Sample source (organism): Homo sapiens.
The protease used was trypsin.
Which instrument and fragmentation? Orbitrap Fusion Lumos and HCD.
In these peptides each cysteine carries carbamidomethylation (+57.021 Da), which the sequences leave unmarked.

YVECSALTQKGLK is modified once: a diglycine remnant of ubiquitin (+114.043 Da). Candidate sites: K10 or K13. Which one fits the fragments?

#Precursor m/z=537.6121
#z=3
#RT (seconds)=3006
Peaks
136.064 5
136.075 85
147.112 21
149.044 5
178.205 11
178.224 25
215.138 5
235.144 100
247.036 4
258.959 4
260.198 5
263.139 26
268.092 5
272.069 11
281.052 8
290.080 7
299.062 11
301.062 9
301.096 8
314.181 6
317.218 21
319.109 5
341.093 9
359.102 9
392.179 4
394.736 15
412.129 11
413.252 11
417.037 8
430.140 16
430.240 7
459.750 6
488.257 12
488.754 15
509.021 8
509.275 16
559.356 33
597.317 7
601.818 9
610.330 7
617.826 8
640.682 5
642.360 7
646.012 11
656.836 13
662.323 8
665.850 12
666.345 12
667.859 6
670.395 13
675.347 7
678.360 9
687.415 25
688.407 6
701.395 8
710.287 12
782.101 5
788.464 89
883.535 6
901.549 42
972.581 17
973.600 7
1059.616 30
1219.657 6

K10 is the site: YVECSALTQK[+114.0429]GLK. The signal assigned to y1 at 147.112, y2 at 260.198 and y3 at 317.218 is compatible with K10 and not with K13.

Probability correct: 99%
Marked peaks: 136.075 Imm-Y, 147.112 y1, 215.138 internal LT, 235.144 a2, 260.198 y2, 263.139 b2, 272.069 internal EC-H2O, 290.080 internal EC, 301.096 internal CSA-H2O, 317.218 y3, 319.109 internal CSA, 392.179 b3, 394.736 y6^2, 413.252 internal K[+114.0429]GL, 559.356 y4, 601.818 y10-NH3^2, 610.330 y10^2, 665.850 y11-H2O^2, 666.345 y11-NH3^2, 670.395 y5-NH3, 687.415 y5, 710.287 b6, 788.464 y6, 883.535 y7-H2O, 901.549 y7, 972.581 y8, 1059.616 y9, 1219.657 y10